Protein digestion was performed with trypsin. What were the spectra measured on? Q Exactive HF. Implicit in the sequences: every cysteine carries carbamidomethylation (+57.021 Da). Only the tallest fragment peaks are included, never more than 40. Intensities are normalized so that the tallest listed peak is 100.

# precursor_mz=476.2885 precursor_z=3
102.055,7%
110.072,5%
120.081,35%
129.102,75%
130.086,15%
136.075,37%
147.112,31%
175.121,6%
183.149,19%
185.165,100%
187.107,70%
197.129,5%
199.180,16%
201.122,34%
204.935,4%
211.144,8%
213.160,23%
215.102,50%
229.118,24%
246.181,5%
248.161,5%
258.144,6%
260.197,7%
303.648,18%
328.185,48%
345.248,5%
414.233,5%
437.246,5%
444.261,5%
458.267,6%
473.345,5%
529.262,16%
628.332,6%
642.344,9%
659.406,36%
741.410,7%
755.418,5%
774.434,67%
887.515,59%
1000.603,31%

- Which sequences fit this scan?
  VLDVLLDGEKVVK, 99%

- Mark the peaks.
  y1 at 147.11; y2 at 246.18; y3 at 345.25; y4 at 473.35; y6 at 659.41; y7 at 774.43; y8 at 887.52; y8(2+) at 444.26; y9 at 1000.60; b2 at 213.16; b3 at 328.19; y1-H2O at 129.10; y1-NH3 at 130.09; a2 at 185.17; int(DV-CO) at 187.11; int(LD-CO) at 201.12; int(DV) at 215.10; int(LD) at 229.12; int(EK) at 258.14; int(GEKV) at 414.23; imm(E) at 102.06